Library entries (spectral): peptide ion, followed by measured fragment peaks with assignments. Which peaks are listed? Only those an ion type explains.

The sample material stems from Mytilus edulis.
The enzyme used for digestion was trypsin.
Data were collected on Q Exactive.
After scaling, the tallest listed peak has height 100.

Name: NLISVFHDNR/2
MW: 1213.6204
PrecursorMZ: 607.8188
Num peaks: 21
86.097 100 immonium L/I
87.056 5 a1
110.072 25 immonium H
120.081 20 immonium F
159.113 15 internal SV-CO
173.129 25 internal IS-CO
175.119 19 y1
183.113 13 internal IS-H2O
187.107 8 internal SV
200.139 63 a2
201.123 10 internal IS
228.135 45 b2
272.134 4 y2-NH3
289.163 30 y2
341.219 12 b3
404.190 4 y3
541.248 10 y4
688.314 21 y5
787.383 10 y6
874.417 67 y7
987.502 32 y8
Conf.: high